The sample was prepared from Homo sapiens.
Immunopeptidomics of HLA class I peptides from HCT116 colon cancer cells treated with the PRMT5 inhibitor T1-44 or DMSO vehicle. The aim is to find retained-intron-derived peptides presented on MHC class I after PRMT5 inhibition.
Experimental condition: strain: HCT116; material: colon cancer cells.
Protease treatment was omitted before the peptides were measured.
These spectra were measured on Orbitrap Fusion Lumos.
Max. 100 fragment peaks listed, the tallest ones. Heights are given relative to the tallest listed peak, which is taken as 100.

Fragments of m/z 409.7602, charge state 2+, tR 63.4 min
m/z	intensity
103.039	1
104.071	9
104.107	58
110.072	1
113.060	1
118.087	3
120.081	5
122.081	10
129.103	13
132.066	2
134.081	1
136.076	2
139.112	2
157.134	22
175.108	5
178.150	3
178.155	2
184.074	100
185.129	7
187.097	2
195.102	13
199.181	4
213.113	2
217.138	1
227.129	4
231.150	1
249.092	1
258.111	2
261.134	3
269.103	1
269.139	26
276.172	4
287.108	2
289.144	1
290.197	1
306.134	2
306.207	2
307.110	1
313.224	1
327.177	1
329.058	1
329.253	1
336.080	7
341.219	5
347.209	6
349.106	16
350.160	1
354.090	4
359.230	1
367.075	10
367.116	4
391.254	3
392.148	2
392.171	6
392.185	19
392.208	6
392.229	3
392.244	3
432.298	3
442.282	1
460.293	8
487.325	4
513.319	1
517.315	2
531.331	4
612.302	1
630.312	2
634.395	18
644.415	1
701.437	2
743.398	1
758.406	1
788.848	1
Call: ALFKAIGV (very strong, 99%)
Molecular formula: C40H67N9O9; Calculated monoisotopic mass: 817.5062 Da; Precursor mass error: -0.4 ppm; Bonds covered: 6 of 7; Protein: Transitional endoplasmic reticulum ATPase (VCP, P55072); Location: 228-235; Organism: Homo sapiens; Neutral mass: 817.506 Da; Residues the ladder does not order: A1-L2
Peak labels:
157.134,a2
634.395,y6
460.293,b4
185.129,b2
175.108,y2
341.219,y4-H2O
120.081,immonium F
531.331,b5
487.325,y5
118.087,y1
432.298,a4
701.437,b7
513.319,b5-H2O
359.230,y4
442.282,b4-H2O
644.415,b6